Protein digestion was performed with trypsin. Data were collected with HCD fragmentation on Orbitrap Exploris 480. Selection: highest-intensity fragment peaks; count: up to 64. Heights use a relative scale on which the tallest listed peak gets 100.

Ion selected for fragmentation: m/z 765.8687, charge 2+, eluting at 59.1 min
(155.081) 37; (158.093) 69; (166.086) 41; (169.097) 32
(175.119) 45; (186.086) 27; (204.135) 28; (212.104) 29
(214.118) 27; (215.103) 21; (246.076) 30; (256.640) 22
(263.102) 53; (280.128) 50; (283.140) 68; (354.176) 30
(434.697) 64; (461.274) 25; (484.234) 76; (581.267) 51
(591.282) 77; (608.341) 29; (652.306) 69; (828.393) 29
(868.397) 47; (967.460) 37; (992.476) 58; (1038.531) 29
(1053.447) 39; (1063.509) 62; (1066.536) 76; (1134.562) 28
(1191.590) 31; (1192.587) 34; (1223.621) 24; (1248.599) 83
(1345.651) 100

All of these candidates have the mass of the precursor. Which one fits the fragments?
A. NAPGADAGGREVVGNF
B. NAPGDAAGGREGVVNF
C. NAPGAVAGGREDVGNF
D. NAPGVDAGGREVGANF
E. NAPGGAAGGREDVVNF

Candidate E, NAPGGAAGGREDVVNF.

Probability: 0.99
Peak identities: 158.09: a2+, 166.09: y1+, 186.09: b2+, 212.10: PGG internal, 263.10: y2-NH3+, 280.13: y2+, 283.14: b3+, 354.18: PGGAA internal, 992.48: y9+, 1063.51: y10+, 1134.56: y11+, 1191.59: y12+, 1192.59: y12+ isotope, 1248.60: y13+, 1345.65: y14+